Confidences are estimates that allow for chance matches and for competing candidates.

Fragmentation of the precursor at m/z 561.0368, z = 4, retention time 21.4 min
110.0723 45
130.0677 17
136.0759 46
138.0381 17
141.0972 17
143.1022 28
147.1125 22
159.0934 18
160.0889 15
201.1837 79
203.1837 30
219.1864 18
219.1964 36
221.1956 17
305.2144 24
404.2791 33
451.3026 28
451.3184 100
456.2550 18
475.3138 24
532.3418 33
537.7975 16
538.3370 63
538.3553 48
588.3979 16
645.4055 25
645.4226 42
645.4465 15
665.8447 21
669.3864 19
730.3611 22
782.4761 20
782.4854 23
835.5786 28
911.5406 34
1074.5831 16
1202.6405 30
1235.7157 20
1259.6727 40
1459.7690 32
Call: [+304.2054]-ARMTM[+15.9949]AGFTSTPMSK[+304.2054] - 45% or [+304.2054]-ARM[+15.9949]TMAGFTSTPMSK[+304.2054] - 40% or [+304.2054]-ARMTMAGFTSTPM[+15.9949]SK[+304.2054] - 15%
Fragment matches under the best match:
mz,ion
451.3184,y1
538.3553,y2
669.3864,y3
1202.6405,y8
1259.6727,y9
665.8447,y10^2+
532.3418,b2
730.3611,y11-18^2+
305.2144,whole tag

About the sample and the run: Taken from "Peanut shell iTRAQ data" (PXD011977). This one is from Arachis hypogaea. Sample conditions: run type: fraction series; material: shell; extract: high-pH reversed-phase peptide fraction; itraq channels: mixed treatment conditions. The digesting enzyme was trypsin. MS used: TripleTOF 5600.